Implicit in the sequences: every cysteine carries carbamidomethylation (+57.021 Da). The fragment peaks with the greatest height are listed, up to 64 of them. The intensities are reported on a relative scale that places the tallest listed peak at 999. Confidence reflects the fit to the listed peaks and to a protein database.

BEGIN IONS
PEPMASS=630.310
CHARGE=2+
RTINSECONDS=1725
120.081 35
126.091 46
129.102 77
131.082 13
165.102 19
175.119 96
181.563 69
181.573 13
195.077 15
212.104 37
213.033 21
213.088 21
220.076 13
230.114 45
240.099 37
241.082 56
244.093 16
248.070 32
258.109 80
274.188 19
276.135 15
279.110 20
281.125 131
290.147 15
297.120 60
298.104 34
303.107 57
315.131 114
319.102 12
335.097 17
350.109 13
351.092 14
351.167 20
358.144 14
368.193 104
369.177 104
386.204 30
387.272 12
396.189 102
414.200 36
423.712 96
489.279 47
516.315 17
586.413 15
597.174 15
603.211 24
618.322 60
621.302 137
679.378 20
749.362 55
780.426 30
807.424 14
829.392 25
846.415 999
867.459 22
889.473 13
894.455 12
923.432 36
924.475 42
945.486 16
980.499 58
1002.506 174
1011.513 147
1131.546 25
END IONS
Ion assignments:
175.119  y1
274.188  y2
489.279  y4
618.322  y5
749.362  y6
846.415  y7
423.712  y7 2+
945.486  y8
1002.506  y9
1131.546  y10
258.109  b2
315.131  b3
414.200  b4
829.392  y7-NH3
240.099  b2-H2O
241.082  b2-NH3
297.120  b3-H2O
298.104  b3-NH3
396.189  b4-H2O
230.114  a2
386.204  a4
621.302  prec-H2O 2+
244.093  int. EN
358.144  int. PME
Top hit: QEGVPMENTVR - secure, 99%
PTMs: none; Formula: C51H86N16O19S; Calculated monoisotopic mass: 1258.5976 Da; Explained intensity: 63%; From protein: Nuclear cap-binding protein complex subunit 1 (STO1, P34160); Protein positions: 585-595; Protein's organism: Saccharomyces cerevisiae; Order taken from the database: N8-T9

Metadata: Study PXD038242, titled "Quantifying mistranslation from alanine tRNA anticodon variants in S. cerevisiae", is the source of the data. The analysed material came from Saccharomyces cerevisiae. The protease here was trypsin. Recorded with HCD fragmentation (instrument: Orbitrap Eclipse).